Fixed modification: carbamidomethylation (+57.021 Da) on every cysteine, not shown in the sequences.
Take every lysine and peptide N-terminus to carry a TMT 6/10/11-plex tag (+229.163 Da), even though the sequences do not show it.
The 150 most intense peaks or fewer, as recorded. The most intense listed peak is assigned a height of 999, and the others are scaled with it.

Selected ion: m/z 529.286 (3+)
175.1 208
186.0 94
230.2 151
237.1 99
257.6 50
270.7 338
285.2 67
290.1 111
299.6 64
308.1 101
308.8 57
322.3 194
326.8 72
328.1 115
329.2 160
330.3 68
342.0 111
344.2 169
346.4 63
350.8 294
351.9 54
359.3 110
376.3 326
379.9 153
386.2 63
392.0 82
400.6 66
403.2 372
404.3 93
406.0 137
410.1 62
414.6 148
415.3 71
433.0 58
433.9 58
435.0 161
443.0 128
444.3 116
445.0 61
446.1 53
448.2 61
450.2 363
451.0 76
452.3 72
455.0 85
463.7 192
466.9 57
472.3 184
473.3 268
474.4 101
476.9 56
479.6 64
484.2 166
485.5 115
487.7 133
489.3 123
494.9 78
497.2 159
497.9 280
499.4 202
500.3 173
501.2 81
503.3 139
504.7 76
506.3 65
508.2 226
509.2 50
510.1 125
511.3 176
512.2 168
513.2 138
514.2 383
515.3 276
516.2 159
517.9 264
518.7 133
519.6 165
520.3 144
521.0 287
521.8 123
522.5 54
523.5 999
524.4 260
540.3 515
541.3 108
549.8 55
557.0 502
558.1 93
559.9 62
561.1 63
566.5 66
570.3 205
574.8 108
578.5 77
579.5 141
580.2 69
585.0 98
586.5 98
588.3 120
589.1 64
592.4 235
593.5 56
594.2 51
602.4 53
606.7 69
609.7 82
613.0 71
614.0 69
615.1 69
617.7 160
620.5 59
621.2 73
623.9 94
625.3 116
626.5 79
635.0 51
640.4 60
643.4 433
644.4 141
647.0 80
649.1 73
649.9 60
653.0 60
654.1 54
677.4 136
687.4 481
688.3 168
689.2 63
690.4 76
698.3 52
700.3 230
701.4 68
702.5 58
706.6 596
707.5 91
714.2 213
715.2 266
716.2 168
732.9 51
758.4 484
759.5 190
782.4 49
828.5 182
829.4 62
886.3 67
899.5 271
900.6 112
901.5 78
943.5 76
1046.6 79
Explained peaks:
175.1  y(1)
270.7  y(4)++
290.1  y(2)
329.2  b(1)
344.2  y(5)++
379.9  y(6)++
403.2  y(3)
404.3  y(3) M+1
450.2  b(6)++
472.3  y(8)++
523.5  precursor-H2O+++
540.3  y(4)
541.3  y(4) M+1
592.4  b(8)++
625.3  b(3)-H2O
643.4  b(3)
644.4  b(3) M+1
687.4  y(5)
688.3  y(5) M+1
706.6  b(10)++
758.4  y(6)
759.5  y(6) M+1
828.5  b(5)
829.4  b(5) M+1
899.5  b(6)
900.6  b(6) M+1
943.5  y(8)
1046.6  b(7)
Interpretation: VWQGQAFHLDR - 0.99
Modified residues: only the fixed ones
Theoretical neutral mass: 1584.8364 Da
Intensity explained: 34%
Backbone bonds with an ion: 8 of 10
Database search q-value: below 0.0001
Protein: Inner nuclear membrane protein Man1 (LEMD3, Q9Y2U8)
Stretches of unproven order: W2-Q3, G4-Q5

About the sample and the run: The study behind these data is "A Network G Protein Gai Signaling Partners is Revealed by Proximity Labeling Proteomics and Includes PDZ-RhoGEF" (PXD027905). The origin of the sample is Homo sapiens. Digested with trypsin. Acquisition: CID on Orbitrap Fusion. Fragment masses are of low resolution, good to about 0.5 m/z.